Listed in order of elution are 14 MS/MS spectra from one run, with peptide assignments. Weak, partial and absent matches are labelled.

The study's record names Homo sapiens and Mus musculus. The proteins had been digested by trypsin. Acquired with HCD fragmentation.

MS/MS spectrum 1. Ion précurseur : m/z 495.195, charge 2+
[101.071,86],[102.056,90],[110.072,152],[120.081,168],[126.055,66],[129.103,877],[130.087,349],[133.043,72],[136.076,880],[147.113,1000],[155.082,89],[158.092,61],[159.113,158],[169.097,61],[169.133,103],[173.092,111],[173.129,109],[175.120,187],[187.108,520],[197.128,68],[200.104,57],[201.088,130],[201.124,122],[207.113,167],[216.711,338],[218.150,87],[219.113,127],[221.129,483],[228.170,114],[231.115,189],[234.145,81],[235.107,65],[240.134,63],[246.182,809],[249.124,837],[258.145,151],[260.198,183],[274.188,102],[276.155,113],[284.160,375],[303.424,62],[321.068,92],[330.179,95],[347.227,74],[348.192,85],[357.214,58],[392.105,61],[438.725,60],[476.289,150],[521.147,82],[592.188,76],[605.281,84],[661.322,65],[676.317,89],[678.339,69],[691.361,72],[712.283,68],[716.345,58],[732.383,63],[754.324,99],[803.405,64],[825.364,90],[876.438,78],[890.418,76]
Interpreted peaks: 102.056 imm(E); 133.043 a1; 169.097 y2-H2O; 187.108 y2; 284.160 y3; 321.068 b2; 392.105 b3; 521.147 b4; 592.188 b5
Proposed sequence: C(cam)C(cam)AEANPPA (0.85)

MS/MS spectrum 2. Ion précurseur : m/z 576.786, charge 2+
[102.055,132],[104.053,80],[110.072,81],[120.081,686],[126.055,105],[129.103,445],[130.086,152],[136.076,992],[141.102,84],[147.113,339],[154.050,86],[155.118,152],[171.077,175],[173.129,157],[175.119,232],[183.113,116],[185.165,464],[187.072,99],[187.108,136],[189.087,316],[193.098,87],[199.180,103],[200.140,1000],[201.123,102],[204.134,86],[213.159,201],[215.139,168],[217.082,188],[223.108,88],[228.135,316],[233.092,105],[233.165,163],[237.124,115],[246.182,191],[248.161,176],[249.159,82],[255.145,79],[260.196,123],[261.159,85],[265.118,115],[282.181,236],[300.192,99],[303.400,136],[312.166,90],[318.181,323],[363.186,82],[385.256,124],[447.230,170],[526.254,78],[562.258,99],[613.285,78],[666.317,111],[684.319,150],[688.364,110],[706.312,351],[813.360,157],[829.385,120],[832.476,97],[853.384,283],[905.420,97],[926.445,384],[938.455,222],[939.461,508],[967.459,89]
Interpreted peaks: 120.081 imm(F); 175.119 y1; 187.108 b2; 282.181 b3-H2O; 300.192 b3; 447.230 y4; 562.258 y5; 706.312 y7; 853.384 y8
Proposed sequence: VSLFGSN(deam)GNTR (0.99)

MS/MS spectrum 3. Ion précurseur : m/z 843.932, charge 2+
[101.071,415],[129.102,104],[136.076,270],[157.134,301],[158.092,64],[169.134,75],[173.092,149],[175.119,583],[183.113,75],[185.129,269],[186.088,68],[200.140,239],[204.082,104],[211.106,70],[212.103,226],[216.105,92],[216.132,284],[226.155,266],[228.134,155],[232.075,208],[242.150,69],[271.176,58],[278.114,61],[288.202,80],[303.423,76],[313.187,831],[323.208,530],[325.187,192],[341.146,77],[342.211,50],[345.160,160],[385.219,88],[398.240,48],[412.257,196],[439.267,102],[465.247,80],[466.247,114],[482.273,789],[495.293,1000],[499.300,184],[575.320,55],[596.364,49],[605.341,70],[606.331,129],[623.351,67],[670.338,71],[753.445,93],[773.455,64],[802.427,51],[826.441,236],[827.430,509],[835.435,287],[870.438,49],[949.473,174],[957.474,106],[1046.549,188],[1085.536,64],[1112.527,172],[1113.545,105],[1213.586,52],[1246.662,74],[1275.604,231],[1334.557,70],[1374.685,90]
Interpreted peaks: 101.071 imm(Q); 136.076 imm(Y); 157.134 a2; 173.092 y2; 185.129 b2; 313.187 b3; 323.208 internal-PPK; 341.146 internal-PDQ; 398.240 y4; 412.257 b4; 495.293 y5; 575.320 b5; 606.331 y6-NH3; 623.351 y6; 835.435 y8; 949.473 b8; 1112.527 y10; 1275.604 y11; 1374.685 y12
Proposed sequence: AIQVYYNPDQPPKPG (0.99)

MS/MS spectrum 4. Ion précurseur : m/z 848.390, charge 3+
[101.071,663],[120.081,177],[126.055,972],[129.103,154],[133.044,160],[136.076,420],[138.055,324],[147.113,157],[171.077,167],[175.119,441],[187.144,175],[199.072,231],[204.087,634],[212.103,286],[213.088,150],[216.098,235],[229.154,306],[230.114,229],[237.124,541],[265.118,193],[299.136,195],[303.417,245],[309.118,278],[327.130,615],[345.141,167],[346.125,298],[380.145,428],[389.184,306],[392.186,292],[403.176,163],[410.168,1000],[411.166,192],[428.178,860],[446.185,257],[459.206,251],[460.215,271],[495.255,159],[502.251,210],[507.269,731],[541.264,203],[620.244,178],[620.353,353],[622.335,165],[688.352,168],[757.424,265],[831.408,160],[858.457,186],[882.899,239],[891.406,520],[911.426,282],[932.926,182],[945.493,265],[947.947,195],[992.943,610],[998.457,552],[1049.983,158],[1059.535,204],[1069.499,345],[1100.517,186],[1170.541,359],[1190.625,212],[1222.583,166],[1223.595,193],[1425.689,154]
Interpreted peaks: 101.071 imm(Q); 120.081 imm(F); 133.044 imm(C(cam)); 136.076 imm(Y); 175.119 y1; 199.072 b2-H2O; 327.130 b3-H2O; 345.141 b3; 428.178 b4-H2O; 446.185 b4; 507.269 y4; 541.264 b5-H2O; 620.353 y5; 858.457 y7; 945.493 y8; 992.943 y15^2; 1425.689 y10
Proposed sequence: ESQTIGDQC(cam)VYN(hexnac)STHLGFQR (0.30)

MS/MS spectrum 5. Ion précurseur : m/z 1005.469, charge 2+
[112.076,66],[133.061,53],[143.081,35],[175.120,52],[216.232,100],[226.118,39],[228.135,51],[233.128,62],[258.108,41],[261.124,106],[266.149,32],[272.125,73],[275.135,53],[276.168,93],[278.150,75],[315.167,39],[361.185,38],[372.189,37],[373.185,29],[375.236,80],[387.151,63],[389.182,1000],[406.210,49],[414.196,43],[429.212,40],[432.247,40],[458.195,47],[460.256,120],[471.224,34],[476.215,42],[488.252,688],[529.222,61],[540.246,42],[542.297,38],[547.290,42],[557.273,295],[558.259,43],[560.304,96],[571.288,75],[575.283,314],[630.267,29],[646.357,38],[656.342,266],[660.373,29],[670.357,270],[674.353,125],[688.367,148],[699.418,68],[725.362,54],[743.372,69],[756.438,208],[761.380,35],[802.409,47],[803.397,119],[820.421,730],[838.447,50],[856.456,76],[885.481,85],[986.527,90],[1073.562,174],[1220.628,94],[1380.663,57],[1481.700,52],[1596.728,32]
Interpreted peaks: 143.081 b2; 175.120 y1; 258.108 b3; 276.168 y2; 375.236 y3; 414.196 b4; 529.222 b5; 630.267 b6; 699.418 y6; 756.438 y7; 885.481 y8; 986.527 y9; 1073.562 y10; 1220.628 y11; 1380.663 y12; 1481.700 y13; 1596.728 y14
Proposed sequence: AADK(fo)DTC(cam)FSTEGPNLVTR (0.90)

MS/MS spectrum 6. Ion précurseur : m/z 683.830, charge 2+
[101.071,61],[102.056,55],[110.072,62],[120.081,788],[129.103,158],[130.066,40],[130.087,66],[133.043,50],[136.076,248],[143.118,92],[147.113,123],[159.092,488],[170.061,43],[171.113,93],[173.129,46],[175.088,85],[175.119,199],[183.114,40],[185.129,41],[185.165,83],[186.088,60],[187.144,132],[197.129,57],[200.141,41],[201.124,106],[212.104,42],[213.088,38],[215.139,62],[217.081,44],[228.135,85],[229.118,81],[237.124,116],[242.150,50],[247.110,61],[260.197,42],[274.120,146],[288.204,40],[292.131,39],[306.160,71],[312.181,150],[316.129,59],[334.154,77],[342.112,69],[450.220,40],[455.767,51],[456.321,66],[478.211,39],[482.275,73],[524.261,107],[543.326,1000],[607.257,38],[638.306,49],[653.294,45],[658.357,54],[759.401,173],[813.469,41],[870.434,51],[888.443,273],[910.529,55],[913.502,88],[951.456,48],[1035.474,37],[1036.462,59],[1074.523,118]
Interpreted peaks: 102.056 imm(E); 120.081 imm(F); 159.092 imm(W); 175.119 y1; 187.144 internal-TI-CO; 197.129 internal-TI-H2O; 213.088 internal-DP; 215.139 internal-TI; 217.081 internal-TD; 274.120 b3-H2O; 288.204 y2; 292.131 b3; 306.160 internal-FW-CO; 316.129 internal-WE; 334.154 internal-FW; 478.211 b4; 543.326 y5; 607.257 b5; 658.357 y6; 759.401 y7; 870.434 y8-H2O; 888.443 y8; 1074.523 y9
Proposed sequence: GSFWETDPGTIR selected as M+1 (0.99)

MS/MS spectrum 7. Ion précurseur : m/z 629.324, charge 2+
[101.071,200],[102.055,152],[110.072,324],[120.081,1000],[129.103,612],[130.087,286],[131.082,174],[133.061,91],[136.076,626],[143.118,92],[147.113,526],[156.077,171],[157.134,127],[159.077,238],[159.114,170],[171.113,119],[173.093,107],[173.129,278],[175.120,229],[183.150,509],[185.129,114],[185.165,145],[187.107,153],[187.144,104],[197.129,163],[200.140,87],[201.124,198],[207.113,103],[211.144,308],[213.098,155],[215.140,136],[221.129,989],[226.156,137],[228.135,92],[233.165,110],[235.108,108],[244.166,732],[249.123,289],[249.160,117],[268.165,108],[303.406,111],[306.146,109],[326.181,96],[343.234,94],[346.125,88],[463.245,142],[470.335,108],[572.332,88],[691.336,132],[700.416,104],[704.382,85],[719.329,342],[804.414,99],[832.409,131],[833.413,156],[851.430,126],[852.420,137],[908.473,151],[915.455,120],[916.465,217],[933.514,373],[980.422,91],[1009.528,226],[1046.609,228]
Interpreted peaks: 101.071 imm(Q); 110.072 imm(H); 120.081 imm(F); 156.077 y1; 213.098 y2; 221.129 a2; 249.123 b2; 306.146 internal-FTG; 326.181 y3; 463.245 y4; 704.382 y6; 908.473 y8; 1009.528 y9
Proposed sequence: TFTGFLQHLGH (0.90)

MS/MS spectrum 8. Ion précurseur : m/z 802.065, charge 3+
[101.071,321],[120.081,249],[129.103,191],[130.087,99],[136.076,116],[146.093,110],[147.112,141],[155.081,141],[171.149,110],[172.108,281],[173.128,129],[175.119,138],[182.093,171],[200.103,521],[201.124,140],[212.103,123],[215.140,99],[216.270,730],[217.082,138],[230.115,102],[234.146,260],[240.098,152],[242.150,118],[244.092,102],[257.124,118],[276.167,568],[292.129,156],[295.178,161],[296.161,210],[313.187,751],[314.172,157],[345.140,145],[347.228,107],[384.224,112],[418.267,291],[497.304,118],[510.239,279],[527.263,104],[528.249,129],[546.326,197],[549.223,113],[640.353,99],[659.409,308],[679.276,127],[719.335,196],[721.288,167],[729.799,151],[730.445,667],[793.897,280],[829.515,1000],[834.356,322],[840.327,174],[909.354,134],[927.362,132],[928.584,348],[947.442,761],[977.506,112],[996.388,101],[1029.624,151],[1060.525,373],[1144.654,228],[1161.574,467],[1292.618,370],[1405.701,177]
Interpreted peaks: 101.071 a1; 120.081 imm(F); 129.103 y1-H2O; 130.087 y1-NH3; 147.112 y1; 201.124 y4-NH3^2; 234.146 y2; 240.098 b2-NH3; 257.124 b2; 292.129 internal-GFS; 313.187 internal-ALQ; 345.140 internal-TQD; 347.228 y3; 384.224 internal-ALQA; 418.267 y4; 546.326 y5; 659.409 y6; 679.276 b13-H2O^2; 729.799 b14-H2O^2; 730.445 y7; 829.515 y8; 840.327 b8-NH3; 927.362 b9-NH3; 928.584 y9; 1029.624 y10; 1144.654 y11
Proposed sequence: QQN(deam)SHGGFSSTQDTVVALQALSK (0.90)

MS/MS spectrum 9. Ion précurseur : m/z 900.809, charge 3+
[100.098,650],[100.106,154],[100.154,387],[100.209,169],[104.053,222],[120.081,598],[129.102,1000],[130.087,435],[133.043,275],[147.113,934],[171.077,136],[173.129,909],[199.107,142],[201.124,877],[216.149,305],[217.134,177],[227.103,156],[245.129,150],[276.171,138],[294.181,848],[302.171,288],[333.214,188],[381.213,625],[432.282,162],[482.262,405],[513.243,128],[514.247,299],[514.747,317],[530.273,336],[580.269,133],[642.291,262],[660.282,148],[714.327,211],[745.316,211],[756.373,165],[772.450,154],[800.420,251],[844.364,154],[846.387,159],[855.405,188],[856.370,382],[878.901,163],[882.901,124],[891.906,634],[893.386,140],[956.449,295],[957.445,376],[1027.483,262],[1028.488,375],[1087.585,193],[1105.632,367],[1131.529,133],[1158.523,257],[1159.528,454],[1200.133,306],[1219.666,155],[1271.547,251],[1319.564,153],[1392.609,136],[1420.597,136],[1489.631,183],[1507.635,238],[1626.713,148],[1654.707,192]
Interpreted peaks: 129.102 y1-H2O; 130.087 y1-NH3; 147.113 y1; 173.129 a2; 201.124 b2; 302.171 b3; 333.214 y3; 381.213 b4-H2O; 432.282 y4; 772.450 y14^2; 800.420 y22^3; 1105.632 y10; 1200.133 y22^2; 1219.666 y11
Proposed sequence: SLTPEGSQELDPVKNPSYNLVVSVK (0.90)

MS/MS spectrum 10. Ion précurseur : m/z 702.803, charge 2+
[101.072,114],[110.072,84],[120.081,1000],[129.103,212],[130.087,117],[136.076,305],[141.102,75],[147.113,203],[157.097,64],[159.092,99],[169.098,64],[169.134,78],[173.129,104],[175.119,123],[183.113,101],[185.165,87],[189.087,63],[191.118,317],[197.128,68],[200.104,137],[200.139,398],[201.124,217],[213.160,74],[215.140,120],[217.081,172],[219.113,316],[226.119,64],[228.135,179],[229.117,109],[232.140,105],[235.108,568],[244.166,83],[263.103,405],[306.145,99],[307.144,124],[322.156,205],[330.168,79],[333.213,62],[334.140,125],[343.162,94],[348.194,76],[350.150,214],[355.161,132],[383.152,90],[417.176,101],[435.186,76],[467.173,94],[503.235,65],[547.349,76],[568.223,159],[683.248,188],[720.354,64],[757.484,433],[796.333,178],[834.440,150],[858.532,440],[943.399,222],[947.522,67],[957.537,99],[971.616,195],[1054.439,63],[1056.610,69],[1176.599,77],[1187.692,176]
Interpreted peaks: 101.072 imm(Q); 120.081 imm(F); 129.103 y1-H2O; 130.087 y1-NH3; 147.113 y1; 235.108 a2; 263.103 b2; 306.145 a3; 307.144 y2; 330.168 internal-LDT; 334.140 b3; 467.173 y3; 568.223 y4; 683.248 y5; 796.333 y6; 943.399 y7; 1054.439 y8-NH3
Proposed sequence: DFAQFLDTC(cam)C(cam)K (0.99)

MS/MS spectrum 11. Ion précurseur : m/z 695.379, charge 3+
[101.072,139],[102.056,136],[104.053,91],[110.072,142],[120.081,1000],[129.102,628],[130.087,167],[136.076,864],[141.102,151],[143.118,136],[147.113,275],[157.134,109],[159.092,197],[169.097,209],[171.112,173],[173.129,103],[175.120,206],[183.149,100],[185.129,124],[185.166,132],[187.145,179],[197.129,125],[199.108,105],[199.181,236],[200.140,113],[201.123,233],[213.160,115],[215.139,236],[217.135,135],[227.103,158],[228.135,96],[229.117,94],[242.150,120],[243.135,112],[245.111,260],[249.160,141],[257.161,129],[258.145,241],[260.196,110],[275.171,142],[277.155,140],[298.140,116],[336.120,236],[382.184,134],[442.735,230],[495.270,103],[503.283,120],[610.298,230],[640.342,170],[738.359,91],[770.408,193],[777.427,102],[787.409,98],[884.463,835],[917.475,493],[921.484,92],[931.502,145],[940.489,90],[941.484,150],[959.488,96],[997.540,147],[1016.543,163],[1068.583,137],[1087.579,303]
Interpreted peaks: 101.072 imm(Q); 102.056 imm(E); 110.072 imm(H); 120.081 imm(F); 129.102 y1-H2O; 130.087 y1-NH3; 147.113 y1; 257.161 y2-H2O; 258.145 y2-NH3; 275.171 y2; 442.735 y7^2; 495.270 internal-LPFH; 503.283 y4; 610.298 internal-PFHLD; 640.342 y5; 738.359 internal-PFHLDQ; 770.408 b7; 787.409 y6; 884.463 y7; 917.475 b8; 997.540 y8; 1016.543 b9; 1068.583 y9; 1087.579 b10
Proposed sequence: KLQVN(deam)GEFVALPFHLDQK (0.80)

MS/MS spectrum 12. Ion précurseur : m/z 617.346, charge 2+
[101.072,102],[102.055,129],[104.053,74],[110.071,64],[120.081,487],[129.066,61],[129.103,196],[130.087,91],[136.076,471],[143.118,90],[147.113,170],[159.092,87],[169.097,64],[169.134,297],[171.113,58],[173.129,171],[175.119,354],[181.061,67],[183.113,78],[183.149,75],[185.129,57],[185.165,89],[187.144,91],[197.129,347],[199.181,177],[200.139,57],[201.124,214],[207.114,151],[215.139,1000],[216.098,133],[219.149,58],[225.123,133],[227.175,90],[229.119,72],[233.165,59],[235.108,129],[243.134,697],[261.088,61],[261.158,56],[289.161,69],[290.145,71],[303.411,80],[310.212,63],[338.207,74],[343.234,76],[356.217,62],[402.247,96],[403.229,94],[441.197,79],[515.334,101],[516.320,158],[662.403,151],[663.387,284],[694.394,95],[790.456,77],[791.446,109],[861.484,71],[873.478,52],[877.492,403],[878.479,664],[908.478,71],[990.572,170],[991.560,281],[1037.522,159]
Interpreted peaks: 101.072 imm(Q); 102.055 a1; 120.081 imm(F); 173.129 internal-IS-CO; 175.119 y1; 183.113 internal-IS-H2O; 199.181 internal-LI-CO; 201.124 internal-IS; 215.139 a2; 216.098 internal-SQ; 225.123 b2-H2O; 227.175 internal-LI; 229.119 internal-LN(deam); 233.165 internal-FL-CO; 243.134 b2; 261.158 internal-FL; 290.145 y2; 338.207 b3-H2O; 356.217 b3; 403.229 y3; 516.320 y4; 663.387 y5; 791.446 y6; 878.479 y7; 991.560 y8
Proposed sequence: ELISQFLLN(deam)R (0.90) / ELISQ(deam)FLLNR (0.05)

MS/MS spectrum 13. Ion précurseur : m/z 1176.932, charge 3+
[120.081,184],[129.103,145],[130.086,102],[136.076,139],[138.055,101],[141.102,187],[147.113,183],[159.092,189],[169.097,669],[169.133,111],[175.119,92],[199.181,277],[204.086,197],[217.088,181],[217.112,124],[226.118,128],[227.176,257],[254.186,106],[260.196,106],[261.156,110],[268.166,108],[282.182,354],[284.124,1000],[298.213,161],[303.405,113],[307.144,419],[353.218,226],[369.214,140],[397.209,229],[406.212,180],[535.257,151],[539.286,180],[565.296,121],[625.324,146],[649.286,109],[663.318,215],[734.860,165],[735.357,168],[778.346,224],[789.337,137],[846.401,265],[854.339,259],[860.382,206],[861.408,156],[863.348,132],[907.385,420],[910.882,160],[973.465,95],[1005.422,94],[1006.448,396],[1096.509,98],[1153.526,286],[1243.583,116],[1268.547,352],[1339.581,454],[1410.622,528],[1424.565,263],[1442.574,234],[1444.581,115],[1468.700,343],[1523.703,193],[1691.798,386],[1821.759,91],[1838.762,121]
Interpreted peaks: 120.081 imm(F); 129.103 y1-H2O; 130.086 y1-NH3; 136.076 imm(Y); 147.113 y1; 159.092 imm(W); 199.181 a2; 227.176 b2; 260.196 y2; 298.213 b3; 625.324 y5; 734.860 y12^2; 735.357 y12^2 iso1; 1096.509 y9; 1243.583 y10; 1468.700 y12
Proposed sequence: LLAWSSSENLSEKPVAISFPQFNLEDSYDLK selected as M+1 (0.90)

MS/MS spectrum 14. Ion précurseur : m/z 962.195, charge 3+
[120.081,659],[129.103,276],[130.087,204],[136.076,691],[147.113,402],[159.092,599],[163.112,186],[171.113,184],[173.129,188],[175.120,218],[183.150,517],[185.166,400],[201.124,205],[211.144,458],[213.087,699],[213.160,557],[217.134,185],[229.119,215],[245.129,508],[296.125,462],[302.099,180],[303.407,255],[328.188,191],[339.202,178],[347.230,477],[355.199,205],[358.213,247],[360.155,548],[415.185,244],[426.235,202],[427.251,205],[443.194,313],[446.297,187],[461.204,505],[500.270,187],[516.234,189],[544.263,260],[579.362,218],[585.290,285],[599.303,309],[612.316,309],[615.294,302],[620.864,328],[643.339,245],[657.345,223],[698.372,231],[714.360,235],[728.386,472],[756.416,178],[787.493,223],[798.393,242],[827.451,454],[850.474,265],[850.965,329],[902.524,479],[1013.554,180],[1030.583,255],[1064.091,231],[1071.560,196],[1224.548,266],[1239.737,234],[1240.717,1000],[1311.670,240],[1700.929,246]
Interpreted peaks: 120.081 imm(F); 129.103 y1-H2O; 130.087 y1-NH3; 147.113 y1; 185.166 a2; 213.160 b2; 328.188 internal-LVD; 339.202 internal-PLQ; 347.230 y3; 358.213 internal-PFI; 360.155 internal-PDF; 427.251 b4; 446.297 y4; 461.204 internal-PDFT; 620.864 y11^2; 643.339 b6; 756.416 b7; 787.493 y7; 827.451 b8; 850.965 y15^2; 902.524 y8; 1013.554 y9-NH3; 1030.583 y9; 1071.560 b10; 1240.717 y11; 1700.929 y15
Proposed sequence: VLVDTDIAPFIPDFTPLQN(deam)EVLVSLK (0.98)